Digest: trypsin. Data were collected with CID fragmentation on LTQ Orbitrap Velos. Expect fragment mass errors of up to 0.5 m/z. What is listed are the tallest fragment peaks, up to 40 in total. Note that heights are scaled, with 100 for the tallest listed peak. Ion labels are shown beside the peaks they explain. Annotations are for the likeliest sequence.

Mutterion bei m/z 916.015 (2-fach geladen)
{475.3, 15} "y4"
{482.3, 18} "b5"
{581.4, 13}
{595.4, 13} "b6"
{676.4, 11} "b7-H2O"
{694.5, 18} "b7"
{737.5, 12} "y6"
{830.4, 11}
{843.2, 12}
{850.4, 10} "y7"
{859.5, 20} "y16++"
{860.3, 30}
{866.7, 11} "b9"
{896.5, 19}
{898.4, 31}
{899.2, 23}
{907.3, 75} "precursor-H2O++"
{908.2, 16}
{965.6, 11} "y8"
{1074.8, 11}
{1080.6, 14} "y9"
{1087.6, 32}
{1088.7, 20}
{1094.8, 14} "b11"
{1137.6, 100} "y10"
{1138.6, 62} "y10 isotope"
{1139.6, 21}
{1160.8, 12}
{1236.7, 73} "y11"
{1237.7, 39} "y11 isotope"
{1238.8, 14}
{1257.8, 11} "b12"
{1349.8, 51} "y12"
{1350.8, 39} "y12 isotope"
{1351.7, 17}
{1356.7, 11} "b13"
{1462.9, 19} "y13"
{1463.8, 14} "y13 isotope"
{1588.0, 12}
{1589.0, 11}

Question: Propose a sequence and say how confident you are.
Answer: LPGTIIVGDDLYVTNIK [99%]

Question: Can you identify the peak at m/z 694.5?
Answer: The annotation at m/z 694.5 is b7, which stands for the first 7 residues (LPGTIIV), charge 1+.

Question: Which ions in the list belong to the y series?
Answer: y4, y6, y7, y8, y9, y10, y11, y12, y13 and y16.

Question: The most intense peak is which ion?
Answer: It is y10 at m/z 1137.6: the last 10 residues (GDDLYVTNIK), charge 1+.

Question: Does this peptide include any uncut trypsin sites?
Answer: No.